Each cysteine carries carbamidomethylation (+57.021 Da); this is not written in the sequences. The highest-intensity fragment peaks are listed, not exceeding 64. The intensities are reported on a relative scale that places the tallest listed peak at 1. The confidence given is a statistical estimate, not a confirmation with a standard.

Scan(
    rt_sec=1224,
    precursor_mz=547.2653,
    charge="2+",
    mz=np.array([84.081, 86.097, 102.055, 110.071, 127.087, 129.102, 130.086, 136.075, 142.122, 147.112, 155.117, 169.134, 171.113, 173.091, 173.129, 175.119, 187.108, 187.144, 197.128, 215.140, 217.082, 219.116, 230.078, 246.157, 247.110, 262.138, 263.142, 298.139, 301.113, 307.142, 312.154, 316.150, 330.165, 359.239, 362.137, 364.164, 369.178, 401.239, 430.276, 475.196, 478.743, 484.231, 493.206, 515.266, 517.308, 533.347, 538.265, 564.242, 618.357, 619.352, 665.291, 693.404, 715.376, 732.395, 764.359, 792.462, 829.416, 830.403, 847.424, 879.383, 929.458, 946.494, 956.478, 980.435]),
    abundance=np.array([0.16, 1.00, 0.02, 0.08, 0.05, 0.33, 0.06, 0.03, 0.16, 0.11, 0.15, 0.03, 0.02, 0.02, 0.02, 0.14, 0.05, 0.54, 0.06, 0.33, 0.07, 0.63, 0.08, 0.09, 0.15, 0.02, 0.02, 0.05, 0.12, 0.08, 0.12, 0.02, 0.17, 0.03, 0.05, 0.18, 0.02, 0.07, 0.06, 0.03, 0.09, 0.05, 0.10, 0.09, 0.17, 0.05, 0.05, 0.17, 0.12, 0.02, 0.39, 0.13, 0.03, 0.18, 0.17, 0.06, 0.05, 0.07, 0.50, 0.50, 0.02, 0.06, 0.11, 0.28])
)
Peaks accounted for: 147.112 is y1, 307.142 is y2, 364.164 is y3, 493.206 is y4, 564.242 is y5, 665.291 is y6, 764.359 is y7, 879.383 is y8, 980.435 is y9, 215.140 is b2, 330.165 is b3, 129.102 is y1-H2O, 130.086 is y1-NH3, 475.196 is y4-H2O, 197.128 is b2-H2O, 312.154 is b3-H2O, 187.144 is a2, 173.091 is TA internal, 217.082 is TD internal, 298.139 is TDV-H2O internal, 316.150 is TDV internal, 84.081 is Imm-K-NH3, 86.097 is Imm-L/I, 102.055 is Imm-E
Proposed sequence: ITDVTAEGCK
Match probability: 0.99
Modified residues: only the fixed ones | Calculated monoisotopic mass: 1092.5121 Da | Precursor mass error: +3.6 ppm | Measured neutral mass: 1092.516 Da | Residues whose order the peaks leave open: none
Another precursor seems to contribute: M[Oxidation]VDNTSAIAR, 2+, precursor 547.27. Ions: 175.119 is y1, 246.157 is y2, 247.110 is b2, 359.239 is y3, 362.137 is b3, 430.276 is y4, 517.308 is y5, 618.357 is y6, 732.395 is y7, 847.424 is y8, 946.494 is y9

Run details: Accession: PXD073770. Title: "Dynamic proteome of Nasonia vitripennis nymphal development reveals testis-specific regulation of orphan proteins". The biological source of the sample is Nasonia vitripennis. Proteolysis: trypsin. MS used: Q Exactive HF.